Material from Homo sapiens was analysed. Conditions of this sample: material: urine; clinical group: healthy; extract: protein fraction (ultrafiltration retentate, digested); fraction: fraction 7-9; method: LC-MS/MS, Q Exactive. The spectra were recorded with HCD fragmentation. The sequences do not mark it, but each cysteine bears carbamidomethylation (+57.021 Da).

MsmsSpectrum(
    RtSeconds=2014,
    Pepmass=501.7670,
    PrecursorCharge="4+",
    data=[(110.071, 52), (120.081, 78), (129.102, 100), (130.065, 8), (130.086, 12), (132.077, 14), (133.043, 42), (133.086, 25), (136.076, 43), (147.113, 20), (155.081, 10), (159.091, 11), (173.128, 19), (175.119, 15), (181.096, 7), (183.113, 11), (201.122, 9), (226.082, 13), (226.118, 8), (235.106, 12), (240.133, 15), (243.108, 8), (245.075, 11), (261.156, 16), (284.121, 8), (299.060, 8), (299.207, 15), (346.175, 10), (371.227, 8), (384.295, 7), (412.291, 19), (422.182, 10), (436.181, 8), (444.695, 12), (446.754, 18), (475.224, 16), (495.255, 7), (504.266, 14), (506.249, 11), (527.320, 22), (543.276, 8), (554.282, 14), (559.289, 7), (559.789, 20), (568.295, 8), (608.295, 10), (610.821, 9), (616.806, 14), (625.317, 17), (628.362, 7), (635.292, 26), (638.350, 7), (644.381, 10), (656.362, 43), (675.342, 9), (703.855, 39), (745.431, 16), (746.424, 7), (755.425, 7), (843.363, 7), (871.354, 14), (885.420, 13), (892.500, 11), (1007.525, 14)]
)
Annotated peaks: 147.113 [y1 +K], 261.156 [y2 +N], 644.381 [y5 +NRI], 745.431 [y6 +T], 892.500 [y7 +F], 446.754 [y7^2], 1007.525 [y8 +D], 504.266 [y8^2], 568.295 [y9^2 +Q], 625.317 [y10^2 +N], 299.207 [b3 +KGL], 412.291 [b4 +I], 527.320 [b5 +D], 656.362 [b6 +E], 755.425 [b7 +V], 129.102 [y1-H2O], 130.086 [y1-NH3], 495.255 [y8-H2O^2], 559.289 [y9-H2O^2], 559.789 [y9-NH3^2], 616.806 [y10-NH3^2], 638.350 [b6-H2O], 384.295 [a4], 628.362 [a6], 120.081 [Imm-F]
Peptide call: KGLIDEVNQDFTNRINK - very high, 99%
Modifications: none
Elemental formula: C86H142N26O29
Theoretical neutral mass: 2003.0436 Da
Precursor error: -2.3 ppm
Neutral mass: 2003.039 Da